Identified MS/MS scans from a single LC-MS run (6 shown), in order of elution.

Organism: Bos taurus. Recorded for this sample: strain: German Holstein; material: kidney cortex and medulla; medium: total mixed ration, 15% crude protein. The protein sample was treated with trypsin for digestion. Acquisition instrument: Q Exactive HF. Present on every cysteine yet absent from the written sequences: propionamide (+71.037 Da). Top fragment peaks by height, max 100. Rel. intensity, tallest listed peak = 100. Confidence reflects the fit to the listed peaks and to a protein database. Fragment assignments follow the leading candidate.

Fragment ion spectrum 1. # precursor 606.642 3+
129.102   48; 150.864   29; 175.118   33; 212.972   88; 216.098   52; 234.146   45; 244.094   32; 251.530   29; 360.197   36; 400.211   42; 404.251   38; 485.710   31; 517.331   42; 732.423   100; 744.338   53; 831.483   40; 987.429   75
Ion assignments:
234.146 → y2+ +SK
404.251 → y4+ +AV
517.331 → y5+ +I
732.423 → y7+ +SQ
831.483 → y8+ +V
400.211 → b3+ +GRW
744.338 → b6+ +ESQ
987.429 → b8+ +QD
129.102 → y1-H2O+
485.710 → b8-NH3++
216.098 → int SQ
244.094 → int QD
Peptide call: GRWESQQDVSQIAVSK
Probability correct: 90%
Could also be: nothing close
Explained intensity: 74%
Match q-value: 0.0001
Protein: Kinesin family member 13B (KIF13B, A0A3Q1NM85)
Residues the ladder does not order: G1-W3, E4-Q6, Q7-D8, S10-Q11, A13-V14, S15-K16

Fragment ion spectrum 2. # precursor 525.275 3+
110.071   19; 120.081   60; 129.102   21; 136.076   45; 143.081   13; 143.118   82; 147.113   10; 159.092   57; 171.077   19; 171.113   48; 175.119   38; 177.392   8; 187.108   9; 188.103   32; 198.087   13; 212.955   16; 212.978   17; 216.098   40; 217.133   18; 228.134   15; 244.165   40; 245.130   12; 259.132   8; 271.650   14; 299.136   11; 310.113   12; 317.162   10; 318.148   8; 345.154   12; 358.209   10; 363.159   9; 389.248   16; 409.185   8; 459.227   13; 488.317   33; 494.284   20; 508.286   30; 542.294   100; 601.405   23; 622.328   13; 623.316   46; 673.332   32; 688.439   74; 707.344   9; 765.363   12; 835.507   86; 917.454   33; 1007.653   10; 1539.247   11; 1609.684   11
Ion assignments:
147.113 → y1+ +K
244.165 → y2+ +P
358.209 → y3+ +N
542.294 → y5+ +PS
271.650 → y5++
673.332 → y6+ +M
917.454 → y8+ +PF
459.227 → y8++
623.316 → y11++ +LNT
171.113 → b2+ +AV
129.102 → y1-H2O+
143.118 → a2+
299.136 → int PSN
120.081 → immonium F
Peptide call: AVASLNTPFMPSNPK
Probability correct: 99%
Could also be: nothing close
Explained intensity: 40%
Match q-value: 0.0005
Protein: Epoxide hydrolase 2 (EPHX2, F6QS88)
Residues the ladder does not order: A1-V2, A3-S4, L5-T7, P8-F9, P11-S12
Probable second peptide in the scan: NTFSLVTIR/2 at m/z 525.80, with y1+ 175.119, b2+ 216.098, y3+ 389.248, y4+ 488.317, y5+ 601.405, y6+ 688.439, y7+ 835.507

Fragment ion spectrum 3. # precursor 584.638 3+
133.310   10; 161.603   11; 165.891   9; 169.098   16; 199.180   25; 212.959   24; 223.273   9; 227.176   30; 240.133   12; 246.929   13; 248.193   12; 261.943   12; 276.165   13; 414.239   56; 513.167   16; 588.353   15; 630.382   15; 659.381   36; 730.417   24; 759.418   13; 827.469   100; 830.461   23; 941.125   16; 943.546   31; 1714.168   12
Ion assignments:
276.165 → y2+ +TR
659.381 → y6+
730.417 → y7+ +A
827.469 → y8+ +P
414.239 → y8++
513.167 → b4+
169.098 → int PA
240.133 → int PAA
Peptide call: M[Oxidation]YDSVLSLPAALQATR
Probability correct: 90%
Could also be: nothing close
Explained intensity: 49%
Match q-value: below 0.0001
Protein: Claudin-7 (CLDN7, Q3B7N4)
Residues the ladder does not order: M1-S4, V5-L8, A11-A14, T15-R16

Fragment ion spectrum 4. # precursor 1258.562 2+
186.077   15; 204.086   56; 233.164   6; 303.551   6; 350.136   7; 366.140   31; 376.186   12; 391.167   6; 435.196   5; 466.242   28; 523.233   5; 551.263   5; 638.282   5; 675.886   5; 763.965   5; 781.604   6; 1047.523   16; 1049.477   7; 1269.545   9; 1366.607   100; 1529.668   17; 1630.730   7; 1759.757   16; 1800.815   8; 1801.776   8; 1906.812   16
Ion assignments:
466.242 → y4+
638.282 → y6+ +GD
1049.477 → y9+ +YFT
1269.545 → y11+ +GY
1366.607 → y12+ +P
1529.668 → y13+ +Y
1759.757 → y15+ +ET
1906.812 → y16+ +F
376.186 → b3+ +FLD
1630.730 → b13+
233.164 → a2+
350.136 → int DAY
Peptide call: FLDAYFETYPGYYFTGDGAYR
Probability correct: 99%
Could also be: nothing close
Explained intensity: 56%
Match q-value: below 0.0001
Residues the ladder does not order: F1-D3, A4-Y5, E7-T8, G11-Y12, F14-T15, G16-D17, G18-R21

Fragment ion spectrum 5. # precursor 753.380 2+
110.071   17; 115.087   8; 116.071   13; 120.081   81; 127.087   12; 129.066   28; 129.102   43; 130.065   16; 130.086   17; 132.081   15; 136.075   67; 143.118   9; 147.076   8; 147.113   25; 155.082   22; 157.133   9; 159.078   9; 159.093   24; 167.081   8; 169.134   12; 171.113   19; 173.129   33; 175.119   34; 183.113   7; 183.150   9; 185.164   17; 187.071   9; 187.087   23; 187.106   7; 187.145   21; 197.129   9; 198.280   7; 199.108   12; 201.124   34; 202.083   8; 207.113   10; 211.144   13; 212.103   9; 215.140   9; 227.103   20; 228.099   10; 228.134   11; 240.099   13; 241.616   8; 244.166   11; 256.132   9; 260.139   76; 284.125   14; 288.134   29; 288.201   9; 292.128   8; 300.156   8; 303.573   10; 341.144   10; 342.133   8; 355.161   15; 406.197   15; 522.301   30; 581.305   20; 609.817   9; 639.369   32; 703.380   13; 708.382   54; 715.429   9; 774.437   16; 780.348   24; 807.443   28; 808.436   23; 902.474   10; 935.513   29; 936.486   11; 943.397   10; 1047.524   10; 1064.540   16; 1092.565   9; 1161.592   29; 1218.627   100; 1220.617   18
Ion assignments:
175.119 → y1+ +R
288.201 → y2+ +L
522.301 → y4+ +SF
708.382 → y5+ +W
807.443 → y6+ +V
935.513 → y7+ +Q
1064.540 → y8+ +E
1161.592 → y9+ +P
581.305 → y9++
1218.627 → y10+ +G
609.817 → y10++
288.134 → b2+ +TW
1047.524 → y8-NH3+
260.139 → a2+
284.125 → int GPE
355.161 → int PEQ
120.081 → immonium F
159.093 → immonium W
Peptide call: TWGPEQVWSFLR
Probability correct: 99%
Could also be: nothing close
Explained intensity: 40%
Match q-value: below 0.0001
Protein: Deoxynucleoside triphosphate triphosphohydrolase SAMHD1 (SAMHD1, Q0VCA5)
Residues the ladder does not order: T1-W2, S9-F10

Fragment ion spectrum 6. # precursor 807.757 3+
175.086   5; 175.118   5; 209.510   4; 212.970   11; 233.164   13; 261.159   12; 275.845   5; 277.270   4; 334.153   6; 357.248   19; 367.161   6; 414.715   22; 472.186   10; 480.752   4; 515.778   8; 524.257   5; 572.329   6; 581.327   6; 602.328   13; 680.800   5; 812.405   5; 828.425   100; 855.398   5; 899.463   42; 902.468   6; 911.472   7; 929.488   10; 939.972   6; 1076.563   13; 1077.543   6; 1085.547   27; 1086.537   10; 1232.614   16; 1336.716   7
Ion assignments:
357.248 → y3+ +PLK
602.328 → y5+ +CA
828.425 → y7+ +PE
414.715 → y7++
899.463 → y8+ +A
1085.547 → y9+ +W
1232.614 → y10+ +F
929.488 → b8+
1076.563 → b9+ +F
1336.716 → b11+ +IF
812.405 → b7-H2O+
911.472 → b8-H2O+
233.164 → int FI-CO
261.159 → int FI
334.153 → int FW
472.186 → int APEC
Peptide call: ESKKEDLVFIFWAPECAPLK
Probability correct: 90%
Could also be: nothing close
Explained intensity: 75%
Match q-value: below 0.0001
Protein: Cofilin-1 (CFL1, Q5E9F7)
Residues the ladder does not order: E1-V8, P14-E15, C16-A17, P18-K20